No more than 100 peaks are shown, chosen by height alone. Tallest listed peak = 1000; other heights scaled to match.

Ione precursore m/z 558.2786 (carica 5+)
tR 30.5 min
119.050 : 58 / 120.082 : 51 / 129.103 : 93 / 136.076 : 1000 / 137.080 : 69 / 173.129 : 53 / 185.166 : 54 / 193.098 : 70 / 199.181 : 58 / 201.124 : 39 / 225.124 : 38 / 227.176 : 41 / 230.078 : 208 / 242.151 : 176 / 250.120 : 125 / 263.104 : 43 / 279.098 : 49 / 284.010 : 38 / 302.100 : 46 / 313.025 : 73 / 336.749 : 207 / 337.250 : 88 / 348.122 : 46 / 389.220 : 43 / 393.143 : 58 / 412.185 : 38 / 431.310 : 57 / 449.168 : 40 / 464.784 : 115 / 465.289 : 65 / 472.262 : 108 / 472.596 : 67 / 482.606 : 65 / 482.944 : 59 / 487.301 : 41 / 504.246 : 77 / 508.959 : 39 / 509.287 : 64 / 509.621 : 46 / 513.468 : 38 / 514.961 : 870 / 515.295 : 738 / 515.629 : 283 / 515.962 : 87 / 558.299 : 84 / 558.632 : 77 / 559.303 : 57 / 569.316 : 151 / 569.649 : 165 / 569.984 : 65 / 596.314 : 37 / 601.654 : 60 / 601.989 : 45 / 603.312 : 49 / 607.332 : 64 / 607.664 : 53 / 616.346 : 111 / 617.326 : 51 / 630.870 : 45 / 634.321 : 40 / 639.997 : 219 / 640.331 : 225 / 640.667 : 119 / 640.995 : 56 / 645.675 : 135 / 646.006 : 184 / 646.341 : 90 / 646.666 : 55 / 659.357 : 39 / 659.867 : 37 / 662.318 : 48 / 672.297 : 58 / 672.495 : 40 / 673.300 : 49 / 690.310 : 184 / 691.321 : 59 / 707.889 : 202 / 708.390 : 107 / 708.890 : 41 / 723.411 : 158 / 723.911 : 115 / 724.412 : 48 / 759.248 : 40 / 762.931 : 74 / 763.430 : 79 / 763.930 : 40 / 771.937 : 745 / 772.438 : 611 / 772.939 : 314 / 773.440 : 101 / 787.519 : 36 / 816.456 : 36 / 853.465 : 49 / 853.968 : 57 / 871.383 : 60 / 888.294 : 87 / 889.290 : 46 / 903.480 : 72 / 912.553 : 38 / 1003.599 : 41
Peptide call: IQFDEGYDNYPGQEKTDDLKKRK (prob. 99%)
Modifications: none
Monoisotopic mass: 2786.3511 Da
Error: +2.0 ppm
Bonds covered: 14 of 22
Protein: Small ribosomal subunit protein mS31 (MRPS31, Q92665)
Species: Homo sapiens
Measured neutral mass: 2786.357 Da
Stretches of unproven order: I1-Q2, E5-G6, G12-Q13, E14-K15, T16-D17, L19-K20, K21-K23
Annotation: 431.310 -> y3 | 672.495 -> y5 | 336.749 -> y5++ | 787.519 -> y6 | 1003.599 -> y8 | 630.870 -> y10++ | 723.411 -> y12++ | 482.606 -> y12+++ | 771.937 -> y13++ | 514.961 -> y13+++ | 853.465 -> y14++ | 569.316 -> y14+++ | 607.332 -> y15+++ | 645.675 -> y16+++ | 242.151 -> b2 | 389.220 -> b3 | 504.246 -> b4 | 690.310 -> b6 | 129.103 -> y1-H2O | 762.931 -> y13-H2O++ | 763.430 -> y13-NH3++ | 225.124 -> b2-NH3 | 672.297 -> b6-H2O | 662.318 -> a6 | 230.078 -> int DN | 263.104 -> int FD | 279.098 -> int YD | 302.100 -> int DEG | 393.143 -> int YDN | 412.185 -> int PGQE | 449.168 -> int FDEG | 120.082 -> immonium F | 136.076 -> immonium Y | 137.080 -> immonium Y isotope | 337.250 -> y5++ isotope | 482.944 -> y12+++ isotope | 515.295 -> y13+++ isotope | 515.629 -> y13+++ 2nd isotope | 515.962 -> y13+++ 3rd isotope | 569.649 -> y14+++ isotope | 569.984 -> y14+++ 2nd isotope | 607.664 -> y15+++ isotope | 646.006 -> y16+++ isotope | 646.341 -> y16+++ 2nd isotope | 673.300 -> b6-H2O isotope | 723.911 -> y12++ isotope | 724.412 -> y12++ 2nd isotope | 763.930 -> y13-NH3++ isotope | 772.438 -> y13++ isotope | 772.939 -> y13++ 2nd isotope | 773.440 -> y13++ 3rd isotope | 853.968 -> y14++ isotope

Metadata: Sample source (organism): Homo sapiens. Proteins were proteolysed with trypsin. The data were collected using HCD fragmentation.